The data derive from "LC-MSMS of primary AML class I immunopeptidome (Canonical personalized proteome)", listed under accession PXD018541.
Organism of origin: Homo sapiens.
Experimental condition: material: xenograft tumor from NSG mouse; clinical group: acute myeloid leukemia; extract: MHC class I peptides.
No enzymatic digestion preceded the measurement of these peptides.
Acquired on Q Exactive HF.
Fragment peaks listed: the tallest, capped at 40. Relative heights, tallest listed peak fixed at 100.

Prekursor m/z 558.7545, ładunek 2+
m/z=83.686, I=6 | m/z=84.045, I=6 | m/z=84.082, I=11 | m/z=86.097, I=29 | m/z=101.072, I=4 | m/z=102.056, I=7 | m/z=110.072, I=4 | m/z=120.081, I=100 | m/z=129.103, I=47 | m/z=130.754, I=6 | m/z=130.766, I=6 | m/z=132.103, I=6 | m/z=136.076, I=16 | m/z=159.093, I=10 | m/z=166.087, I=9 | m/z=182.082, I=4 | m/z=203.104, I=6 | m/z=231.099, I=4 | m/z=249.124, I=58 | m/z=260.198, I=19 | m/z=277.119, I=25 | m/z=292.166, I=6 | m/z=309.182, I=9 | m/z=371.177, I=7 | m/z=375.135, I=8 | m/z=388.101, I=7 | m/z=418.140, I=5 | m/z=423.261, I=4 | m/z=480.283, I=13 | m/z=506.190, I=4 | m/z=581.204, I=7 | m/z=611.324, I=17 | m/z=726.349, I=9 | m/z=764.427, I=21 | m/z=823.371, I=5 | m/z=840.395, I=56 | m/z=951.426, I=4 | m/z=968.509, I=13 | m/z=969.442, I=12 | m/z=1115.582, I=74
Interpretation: FENDMGYKL (prob. 99%)
Modifications: none
Bond coverage: 8 of 8
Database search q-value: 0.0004
Taxon: Homo sapiens
Residues the ladder does not order: none
Assignments: 84.045 [E-18 immonium]; 84.082 [K-17 immonium]; 86.097 [L/I immonium]; 102.056 [E immonium]; 120.081 [F immonium]; 132.103 [y1]; 136.076 [Y immonium]; 249.124 [a2]; 260.198 [y2]; 277.119 [b2]; 292.166 [internal-YK]; 418.140 [internal-NDMG]; 423.261 [y3]; 480.283 [y4]; 506.190 [b4]; 611.324 [y5]; 726.349 [y6]; 823.371 [y7-17]; 840.395 [y7]; 951.426 [y8-18]; 969.442 [y8]